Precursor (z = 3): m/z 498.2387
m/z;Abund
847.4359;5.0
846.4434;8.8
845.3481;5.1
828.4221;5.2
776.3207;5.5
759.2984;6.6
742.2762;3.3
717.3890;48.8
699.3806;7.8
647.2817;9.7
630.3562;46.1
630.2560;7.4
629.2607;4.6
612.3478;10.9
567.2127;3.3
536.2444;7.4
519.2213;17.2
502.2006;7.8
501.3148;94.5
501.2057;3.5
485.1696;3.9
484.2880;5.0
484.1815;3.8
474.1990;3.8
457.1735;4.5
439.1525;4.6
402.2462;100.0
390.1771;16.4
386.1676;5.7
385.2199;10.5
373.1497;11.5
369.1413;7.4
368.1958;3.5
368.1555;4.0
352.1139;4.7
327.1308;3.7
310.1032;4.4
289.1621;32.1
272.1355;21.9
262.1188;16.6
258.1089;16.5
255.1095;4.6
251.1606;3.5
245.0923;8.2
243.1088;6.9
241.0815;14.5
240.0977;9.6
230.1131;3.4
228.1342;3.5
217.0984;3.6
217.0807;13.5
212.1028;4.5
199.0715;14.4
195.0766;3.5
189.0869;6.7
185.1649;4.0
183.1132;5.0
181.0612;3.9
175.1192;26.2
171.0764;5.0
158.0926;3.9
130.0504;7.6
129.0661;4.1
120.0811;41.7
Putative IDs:
- FNQEQESEVLNR (99%)
Modified residues: none; Formula: C62H97N19O24; Theoretical neutral mass: 1491.6954 Da; Error: -0.7 ppm; Protein match: Cation channel sperm-associated protein 4 (CATSPER4, Q7RTX7); Organism: Homo sapiens; Measured neutral mass: 1491.694 Da; Order taken from the database: F1-N2
Interpreted peaks:
175.1192: y1
289.1621: y2
402.2462: y3
501.3148: y4
251.1606: y4(2+)
630.3562: y5
717.3890: y6
262.1188: b2
390.1771: b3
519.2213: b4
647.2817: b5
776.3207: b6
158.0926: y1-17
272.1355: y2-17
385.2199: y3-17
484.2880: y4-17
612.3478: y5-18
699.3806: y6-18
828.4221: y7-18
245.0923: b2-17
373.1497: b3-17
501.2057: b4-18
630.2560: b5-17
759.2984: b6-17
845.3481: b7-18
189.0869: internal ES-28
199.0715: internal ES-18
217.0807: internal ES
228.1342: internal LN
230.1131: internal QE-28
240.0977: internal QE-18
243.1088: internal NQ
258.1089: internal QE
368.1555: internal QEQ-18
386.1676: internal QEQ
120.0811: immonium F

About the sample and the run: Source species: Homo sapiens. Digestion protease: trypsin. Fragmentation | HCD.